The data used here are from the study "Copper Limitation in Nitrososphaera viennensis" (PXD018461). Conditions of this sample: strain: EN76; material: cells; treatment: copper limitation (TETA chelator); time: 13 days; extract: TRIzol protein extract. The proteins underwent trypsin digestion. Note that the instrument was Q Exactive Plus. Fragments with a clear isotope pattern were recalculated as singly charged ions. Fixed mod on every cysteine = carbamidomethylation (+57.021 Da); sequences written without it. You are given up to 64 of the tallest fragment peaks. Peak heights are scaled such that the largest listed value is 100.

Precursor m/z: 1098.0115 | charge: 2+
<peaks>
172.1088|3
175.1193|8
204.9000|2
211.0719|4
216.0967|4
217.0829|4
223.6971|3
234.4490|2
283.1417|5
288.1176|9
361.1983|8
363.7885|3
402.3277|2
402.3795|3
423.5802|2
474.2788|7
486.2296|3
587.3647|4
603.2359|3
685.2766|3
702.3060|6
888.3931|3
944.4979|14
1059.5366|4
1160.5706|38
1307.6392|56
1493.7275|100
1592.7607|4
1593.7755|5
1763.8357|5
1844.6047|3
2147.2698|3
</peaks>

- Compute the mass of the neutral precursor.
  Mass (neutral) 2194.008 Da, computed as (m/z − 1.00728) × 2.

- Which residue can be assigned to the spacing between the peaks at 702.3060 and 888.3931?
  A difference of 186.0871 is observed; it matches tryptophan (W), residue mass 186.0793.

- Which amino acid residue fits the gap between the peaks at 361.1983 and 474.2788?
  Here the gap is 113.0805, a match for leucine or isoleucine (L/I) with its residue mass of 113.0841.

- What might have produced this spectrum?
  1. TDSQGNVWFTDNNELLWR [high]

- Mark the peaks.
  175.1193 y1, 361.1983 y2, 474.2788 y3, 587.3647 y4, 944.4979 y7, 1059.5366 y8, 1160.5706 y9, 1307.6392 y10, 1493.7275 y11, 1592.7607 y12, 1763.8357 y14, 217.0829 b2, 603.2359 b6, 702.3060 b7, 888.3931 b8, 685.2766 b7-NH3, 216.0967 internal SQ, 1593.7755 y12 13C

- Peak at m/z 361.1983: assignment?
  You are looking at y2 at m/z 361.1983, which corresponds to the last 2 residues (WR), charge 1+.

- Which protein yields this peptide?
  Putative streptogramin lyase (NVIE_003330, A0A060HCR5), residues 155 to 172.